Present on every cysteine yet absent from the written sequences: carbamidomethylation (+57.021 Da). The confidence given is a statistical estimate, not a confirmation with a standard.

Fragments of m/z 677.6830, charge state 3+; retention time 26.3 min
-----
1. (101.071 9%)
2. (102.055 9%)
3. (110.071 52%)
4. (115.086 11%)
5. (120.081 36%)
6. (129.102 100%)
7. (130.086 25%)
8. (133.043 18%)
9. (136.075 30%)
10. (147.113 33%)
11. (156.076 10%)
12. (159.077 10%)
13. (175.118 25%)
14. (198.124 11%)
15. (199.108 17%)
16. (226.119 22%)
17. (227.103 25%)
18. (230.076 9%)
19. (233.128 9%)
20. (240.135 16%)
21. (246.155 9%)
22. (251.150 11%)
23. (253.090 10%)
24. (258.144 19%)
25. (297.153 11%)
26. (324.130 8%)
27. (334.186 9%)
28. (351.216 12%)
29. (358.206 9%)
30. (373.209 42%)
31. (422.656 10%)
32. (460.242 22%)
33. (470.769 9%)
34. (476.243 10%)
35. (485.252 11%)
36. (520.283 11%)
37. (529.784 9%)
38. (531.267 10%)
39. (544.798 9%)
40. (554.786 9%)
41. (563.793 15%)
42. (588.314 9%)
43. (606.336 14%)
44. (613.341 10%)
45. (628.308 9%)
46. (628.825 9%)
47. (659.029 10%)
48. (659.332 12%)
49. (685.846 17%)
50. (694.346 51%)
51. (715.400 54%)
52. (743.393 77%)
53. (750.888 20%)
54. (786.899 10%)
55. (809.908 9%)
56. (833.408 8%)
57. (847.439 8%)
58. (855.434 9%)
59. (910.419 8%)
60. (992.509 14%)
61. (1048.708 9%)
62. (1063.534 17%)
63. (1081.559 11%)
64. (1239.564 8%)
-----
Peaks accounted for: 147.113 is y1 +K; 373.209 is y3 +PE; 460.242 is y4 +S; 992.509 is y9; 1063.534 is y10 +A; 351.216 is b3 +PPR; 606.336 is b6 +PAS; 743.393 is b7 +H; 520.283 is b10^2+ +PQA; 563.793 is b11^2+ +S; 694.346 is b13^2+ +FN; 750.888 is b14^2+ +L; 129.102 is y1-18; 130.086 is y1-17; 258.144 is y2-18; 334.186 is b3-17; 251.150 is b5-18^2+; 476.243 is b9-17^2+; 554.786 is b11-18^2+; 715.400 is a7; 159.077 is internal-AS; 198.124 is internal-PQ-28; 199.108 is internal-PE-28; 226.119 is internal-PQ; 227.103 is internal-PE; 297.153 is internal-PQA; 101.071 is imm Q; 102.055 is imm E; 110.071 is imm H; 120.081 is imm F
Possible sequences:
1. PPRPASHPQASFNLASPEK - 99%
Mods: none; Molecular formula: C90H139N27O27; Precursor mass error: -3.1 ppm; Explained intensity: 67%; Precursor neutral mass: 2030.027 Da

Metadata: The sample: run type: standard. Fragmentation method: HCD. Sample: chemically synthesised peptides.